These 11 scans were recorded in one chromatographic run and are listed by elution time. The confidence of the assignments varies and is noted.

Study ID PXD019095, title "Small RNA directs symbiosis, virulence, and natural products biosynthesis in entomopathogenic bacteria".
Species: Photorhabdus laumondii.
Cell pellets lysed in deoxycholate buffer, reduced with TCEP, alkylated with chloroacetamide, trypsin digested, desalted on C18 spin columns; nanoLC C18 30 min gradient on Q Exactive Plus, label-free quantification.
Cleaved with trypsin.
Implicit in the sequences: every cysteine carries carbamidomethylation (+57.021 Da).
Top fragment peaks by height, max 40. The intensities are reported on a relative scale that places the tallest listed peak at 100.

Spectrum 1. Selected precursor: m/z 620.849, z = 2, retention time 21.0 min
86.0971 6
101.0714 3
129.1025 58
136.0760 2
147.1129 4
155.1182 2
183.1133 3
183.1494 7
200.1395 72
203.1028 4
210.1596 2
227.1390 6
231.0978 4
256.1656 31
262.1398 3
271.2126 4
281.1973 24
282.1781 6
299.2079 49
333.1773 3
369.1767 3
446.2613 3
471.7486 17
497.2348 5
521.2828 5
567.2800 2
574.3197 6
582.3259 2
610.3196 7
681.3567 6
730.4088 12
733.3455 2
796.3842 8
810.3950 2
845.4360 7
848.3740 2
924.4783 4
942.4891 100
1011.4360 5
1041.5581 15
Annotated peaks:
147.1129 y1
262.1398 y2
333.1773 y3
446.2613 y4
574.3197 y5
730.4088 y7
845.4360 y8
942.4891 y9
471.7486 y9^2+
1041.5581 y10
521.2828 y10^2+
200.1395 b2
299.2079 b3
129.1025 y1-18
924.4783 y9-18
183.1133 b2-17
281.1973 b3-18
282.1781 b3-17
271.2126 a3
369.1767 int VPDG
497.2348 int PDGVQ
610.3196 int PDGVQL
86.0971 imm(L/I)
101.0714 imm(Q)
Best match: AKVPDGVQLADK (confidence 99%)
Precursor neutral mass: 1239.683 Da | Residues the ladder does not order: A1-K2, G6-V7

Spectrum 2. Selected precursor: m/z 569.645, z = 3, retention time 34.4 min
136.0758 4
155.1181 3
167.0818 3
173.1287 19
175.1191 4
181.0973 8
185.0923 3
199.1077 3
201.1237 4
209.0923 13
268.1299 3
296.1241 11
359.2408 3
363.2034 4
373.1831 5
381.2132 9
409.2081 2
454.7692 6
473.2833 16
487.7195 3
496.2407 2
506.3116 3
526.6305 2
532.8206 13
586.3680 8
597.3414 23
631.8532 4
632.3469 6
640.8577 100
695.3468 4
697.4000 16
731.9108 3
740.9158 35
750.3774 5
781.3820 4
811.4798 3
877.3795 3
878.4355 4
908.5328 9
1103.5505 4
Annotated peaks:
175.1191 y1
473.2833 y5
586.3680 y6
811.4798 y8
908.5328 y9
454.7692 y9^2+
532.8206 y10^2+
597.3414 y11^2+
640.8577 y12^2+
697.4000 y13^2+
740.9158 y14^2+
526.6305 y15^3+
631.8532 y12-18^2+
632.3469 y12-17^2+
731.9108 y14-18^2+
209.0923 b2-18
296.1241 b3-18
409.2081 b4-18
496.2407 b5-18
781.3820 b7-18
878.4355 b8-18
1103.5505 b10-18
199.1077 a2
167.0818 int PS-18
173.1287 int SL-28
185.0923 int PS
201.1237 int SL
373.1831 int SER
Best match: EPSLSERPPQIGAIGR (confidence 99%)
Precursor neutral mass: 1705.913 Da | Residues the ladder does not order: P9-Q10, G12-G15

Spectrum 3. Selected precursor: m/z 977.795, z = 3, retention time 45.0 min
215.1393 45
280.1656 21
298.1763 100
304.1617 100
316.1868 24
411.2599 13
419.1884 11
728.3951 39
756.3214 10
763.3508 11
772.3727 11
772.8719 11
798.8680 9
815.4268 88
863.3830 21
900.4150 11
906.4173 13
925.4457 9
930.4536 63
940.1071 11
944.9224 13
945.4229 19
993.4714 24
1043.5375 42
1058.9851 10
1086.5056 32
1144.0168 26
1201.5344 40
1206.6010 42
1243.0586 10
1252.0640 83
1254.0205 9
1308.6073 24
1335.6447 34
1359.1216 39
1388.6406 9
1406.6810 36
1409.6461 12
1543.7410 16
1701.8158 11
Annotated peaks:
304.1617 y2
419.1884 y3
728.3951 y6
815.4268 y7
930.4536 y8
1043.5375 y9
1206.6010 y10
1335.6447 y11
1406.6810 y12
1543.7410 y13
772.3727 y13^2+
1701.8158 y15
993.4714 y17^2+
1086.5056 y19^2+
1144.0168 y20^2+
1201.5344 y21^2+
1252.0640 y22^2+
1308.6073 y23^2+
1359.1216 y24^2+
906.4173 y24^3+
1409.6461 y25^2+
940.1071 y25^3+
215.1393 b2
316.1868 b3
1388.6406 b13
763.3508 b14^2+
798.8680 b15^2+
863.3830 b16^2+
944.9224 b17^2+
1058.9851 b19^2+
1243.0586 y22-18^2+
298.1763 b3-18
411.2599 b4-18
772.8719 y13^2+ M+1
945.4229 b17^2+ M+1
Best match: ITTLTDN(deam)GEHFSAHAEYLDSPIVDER (confidence 90%)
Precursor neutral mass: 2930.363 Da | Residues the ladder does not order: G8-E9, H10-F11, S12-A13, P21-V23, E25-R26

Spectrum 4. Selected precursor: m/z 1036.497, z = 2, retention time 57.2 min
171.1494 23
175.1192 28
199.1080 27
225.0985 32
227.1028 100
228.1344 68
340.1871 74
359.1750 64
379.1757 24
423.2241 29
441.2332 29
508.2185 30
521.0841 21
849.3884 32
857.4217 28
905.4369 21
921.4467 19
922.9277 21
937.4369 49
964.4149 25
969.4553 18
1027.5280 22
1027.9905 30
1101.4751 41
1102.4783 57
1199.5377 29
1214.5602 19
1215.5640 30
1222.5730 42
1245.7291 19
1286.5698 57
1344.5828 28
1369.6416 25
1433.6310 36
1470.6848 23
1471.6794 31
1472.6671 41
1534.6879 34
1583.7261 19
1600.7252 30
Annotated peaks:
175.1192 y1
849.3884 y6
964.4149 y7
1101.4751 y8
1214.5602 y9
228.1344 b2
359.1750 b3
857.4217 b7
1102.4783 y8 M+1
1215.5640 y9 M+1
Best match: INMLQQEIHDYYSNFR at M+1 (confidence 75%); INMLQQ(deam)EIHDYYSNFR (confidence 10%)
The extra dalton could be deamidation or an isotope peak.
Precursor neutral mass: 2070.979 Da (M+1 peak)
Probably mixed in: VVPELTFSYDNSLVEGM(ox)R [z=2] - y3 379.1757, y4 508.2185, y8 921.4467, y10 1199.5377, y11 1286.5698, y12 1433.6310, y13 1534.6879

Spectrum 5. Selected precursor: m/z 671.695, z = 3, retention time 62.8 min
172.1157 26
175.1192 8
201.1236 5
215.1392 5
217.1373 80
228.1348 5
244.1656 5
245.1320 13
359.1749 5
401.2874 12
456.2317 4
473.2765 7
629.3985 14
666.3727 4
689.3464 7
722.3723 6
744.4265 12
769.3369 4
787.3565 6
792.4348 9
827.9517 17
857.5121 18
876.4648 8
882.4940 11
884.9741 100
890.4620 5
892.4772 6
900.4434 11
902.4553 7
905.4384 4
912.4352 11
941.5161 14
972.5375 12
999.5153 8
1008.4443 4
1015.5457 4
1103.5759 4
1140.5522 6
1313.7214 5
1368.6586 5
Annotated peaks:
175.1192 y1
401.2874 y3
629.3985 y5
744.4265 y6
857.5121 y7
972.5375 y8
1103.5759 y9
1313.7214 y11
792.4348 y13^2+
827.9517 y14^2+
884.9741 y15^2+
941.5161 y16^2+
245.1320 b2
359.1749 b3
876.4648 y15-17^2+
892.4772 b8-18
217.1373 a2
228.1348 int IN
456.2317 int NANR
Best match: MINANRPIMN(deam)LDLDLLR (confidence 99%)
Precursor neutral mass: 2012.063 Da | Residues the ladder does not order: N5-R6, P7-I8, L13-D14

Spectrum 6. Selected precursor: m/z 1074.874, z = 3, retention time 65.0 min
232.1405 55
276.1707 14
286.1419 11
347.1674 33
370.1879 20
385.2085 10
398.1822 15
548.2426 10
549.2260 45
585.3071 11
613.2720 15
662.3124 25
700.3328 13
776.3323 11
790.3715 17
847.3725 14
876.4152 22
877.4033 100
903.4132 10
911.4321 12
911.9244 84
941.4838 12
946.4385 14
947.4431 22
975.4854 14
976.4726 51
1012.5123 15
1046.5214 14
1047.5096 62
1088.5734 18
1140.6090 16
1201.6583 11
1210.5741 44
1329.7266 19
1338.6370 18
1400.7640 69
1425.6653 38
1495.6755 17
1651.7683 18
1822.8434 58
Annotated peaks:
232.1405 y2
347.1674 y3
549.2260 y5
662.3124 y6
790.3715 y7
877.4033 y8
976.4726 y9
1047.5096 y10
1210.5741 y11
1338.6370 y12
1425.6653 y13
1822.8434 y17
911.9244 y17^2+
947.4431 y18^2+
1201.6583 b11
1329.7266 b13
1400.7640 b14
903.4132 y17-17^2+
276.1707 int FK
286.1419 int DLG
385.2085 int VDLG
398.1822 int PGGW
585.3071 int PGMTVV
613.2720 int PGGWSQ
Best match: IFKPGMTVVDLGAAPGGWSQYAVSQISDN(deam)GR (confidence 99%)
Precursor neutral mass: 3221.600 Da | Residues the ladder does not order: I1-L11, G12-A13, P15-W18, S27-D28, G30-R31

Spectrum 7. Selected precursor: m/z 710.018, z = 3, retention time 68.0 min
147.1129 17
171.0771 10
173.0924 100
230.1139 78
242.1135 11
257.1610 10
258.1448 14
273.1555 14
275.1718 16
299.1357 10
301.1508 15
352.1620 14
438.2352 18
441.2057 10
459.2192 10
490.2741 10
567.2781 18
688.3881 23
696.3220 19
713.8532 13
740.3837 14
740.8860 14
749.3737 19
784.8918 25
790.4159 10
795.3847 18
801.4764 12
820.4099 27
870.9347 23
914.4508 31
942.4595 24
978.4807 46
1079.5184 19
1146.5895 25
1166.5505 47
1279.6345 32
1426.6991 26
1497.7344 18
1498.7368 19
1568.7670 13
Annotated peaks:
147.1129 y1
275.1718 y2
438.2352 y3
567.2781 y4
696.3220 y5
795.3847 y6
942.4595 y7
1079.5184 y8
1166.5505 y9
1279.6345 y10
1426.6991 y11
713.8532 y11^2+
1497.7344 y12
749.3737 y12^2+
1568.7670 y13
784.8918 y13^2+
820.4099 y14^2+
870.9347 y15^2+
914.4508 y16^2+
978.4807 y18^2+
173.0924 b2
230.1139 b3
301.1508 b4
257.1610 y2-18
258.1448 y2-17
273.1555 a4
1498.7368 y12 M+1
Best match: TAGASTAAAFLSHFVEEYQK (confidence 99%)
Precursor neutral mass: 2127.032 Da | Residues the ladder does not order: T1-A2

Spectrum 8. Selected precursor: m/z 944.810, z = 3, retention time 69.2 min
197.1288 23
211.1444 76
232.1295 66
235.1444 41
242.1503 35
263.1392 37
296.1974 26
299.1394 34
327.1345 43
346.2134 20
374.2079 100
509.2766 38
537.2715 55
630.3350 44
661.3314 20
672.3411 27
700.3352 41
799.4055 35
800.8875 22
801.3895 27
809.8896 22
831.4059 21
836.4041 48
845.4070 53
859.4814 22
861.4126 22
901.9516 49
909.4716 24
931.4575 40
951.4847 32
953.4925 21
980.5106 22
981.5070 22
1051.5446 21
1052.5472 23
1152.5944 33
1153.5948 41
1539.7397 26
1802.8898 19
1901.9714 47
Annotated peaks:
232.1295 y2
931.4575 y7
242.1503 b3
661.3314 b6
861.4126 b8
809.8896 b15^2+
845.4070 b16^2+
1802.8898 b17
901.9516 b17^2+
1901.9714 b18
951.4847 b18^2+
800.8875 b15-18^2+
836.4041 b16-18^2+
374.2079 int PLY
537.2715 int PLYY
700.3352 int PLYYY
799.4055 int PLYYYV
801.3895 b15-18^2+ M+1
Best match: AAVYQQAEAQLDKDSAIVPLYYYVN (confidence 90%)
Precursor neutral mass: 2831.408 Da | Residues the ladder does not order: A1-V3, Y4-Q6, A7-E8, A9-S15, P19-Y23, V24-N25

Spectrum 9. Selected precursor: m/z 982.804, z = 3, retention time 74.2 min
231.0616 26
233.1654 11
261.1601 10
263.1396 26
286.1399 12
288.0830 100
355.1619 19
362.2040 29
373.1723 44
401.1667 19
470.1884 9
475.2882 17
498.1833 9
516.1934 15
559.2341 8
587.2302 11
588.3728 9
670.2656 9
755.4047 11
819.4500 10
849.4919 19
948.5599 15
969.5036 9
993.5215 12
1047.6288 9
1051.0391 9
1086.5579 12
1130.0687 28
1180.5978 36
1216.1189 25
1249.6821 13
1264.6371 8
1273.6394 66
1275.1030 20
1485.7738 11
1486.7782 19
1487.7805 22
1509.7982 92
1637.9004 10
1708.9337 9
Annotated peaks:
362.2040 y3
475.2882 y4
588.3728 y5
849.4919 y7
948.5599 y8
1047.6288 y9
1249.6821 y11
1509.7982 y13
755.4047 y13^2+
1637.9004 y14
819.4500 y14^2+
1708.9337 y15
993.5215 y17^2+
1051.0391 y18^2+
1086.5579 y19^2+
1130.0687 y20^2+
1180.5978 y21^2+
1216.1189 y22^2+
1273.6394 y23^2+
231.0616 b2
288.0830 b3
401.1667 b4
516.1934 b5
587.2302 b6
1264.6371 y23-18^2+
498.1833 b5-18
670.2656 b7-18
373.1723 a4
559.2341 a6
233.1654 int FL-28
261.1601 int FL
286.1399 int DGI
Best match: N(deam)DGIDATSADNYAKPYSDVVNFLLSQK (confidence 98%)
Precursor neutral mass: 2945.390 Da | Residues the ladder does not order: N1-D2, N11-Y12, P15-Y16, S17-D18, N21-F22, S25-K27

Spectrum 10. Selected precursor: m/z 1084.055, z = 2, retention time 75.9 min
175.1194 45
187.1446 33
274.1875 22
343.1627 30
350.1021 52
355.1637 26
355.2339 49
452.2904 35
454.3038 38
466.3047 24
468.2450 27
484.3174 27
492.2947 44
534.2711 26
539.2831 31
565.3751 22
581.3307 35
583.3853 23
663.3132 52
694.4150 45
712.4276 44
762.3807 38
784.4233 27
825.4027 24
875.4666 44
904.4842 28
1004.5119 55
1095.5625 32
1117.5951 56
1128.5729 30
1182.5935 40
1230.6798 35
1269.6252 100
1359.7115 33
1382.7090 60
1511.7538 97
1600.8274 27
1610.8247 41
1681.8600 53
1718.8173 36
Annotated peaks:
175.1194 y1
492.2947 y4
1095.5625 y10
1182.5935 y11
1269.6252 y12
1382.7090 y13
1511.7538 y14
1610.8247 y15
1681.8600 y16
468.2450 b5-18
539.2831 b6-18
187.1446 a2
343.1627 int N(deam)GVA
Best match: TIN(deam)GVAVEISSGNVFADLGFR (confidence 90%)
Precursor neutral mass: 2166.095 Da | Residues the ladder does not order: T1-V5, G12-D17, L18-F20

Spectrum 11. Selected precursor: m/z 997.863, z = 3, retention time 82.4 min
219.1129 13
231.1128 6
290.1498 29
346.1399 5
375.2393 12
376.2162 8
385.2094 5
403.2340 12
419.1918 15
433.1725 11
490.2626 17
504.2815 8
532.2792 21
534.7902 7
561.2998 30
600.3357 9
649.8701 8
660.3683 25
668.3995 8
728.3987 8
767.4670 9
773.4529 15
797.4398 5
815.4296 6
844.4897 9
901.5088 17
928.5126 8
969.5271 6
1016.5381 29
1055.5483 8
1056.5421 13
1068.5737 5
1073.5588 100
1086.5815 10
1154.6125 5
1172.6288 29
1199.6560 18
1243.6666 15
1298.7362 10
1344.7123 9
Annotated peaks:
376.2162 y3
490.2626 y4
561.2998 y5
660.3683 y6
773.4529 y7
844.4897 y8
901.5088 y9
1016.5381 y10
1073.5588 y11
1172.6288 y12
1243.6666 y13
1344.7123 y14
219.1129 b2
290.1498 b3
403.2340 b4
532.2792 b5
728.3987 b7
815.4296 b8
928.5126 b9
1086.5815 b11
1298.7362 b13
1055.5483 y11-18
1056.5421 y11-17
1154.6125 y12-18
1068.5737 b11-18
375.2393 a4
504.2815 a5
385.2094 int AAIE
Best match: FAAIEPVSLSALVSDFTAVGN(deam)GAIVANTQK (confidence 98%)
Precursor neutral mass: 2990.567 Da | Residues the ladder does not order: F1-A2, P6-V7, S10-A11, L12-V13, S14-F16, T28-K30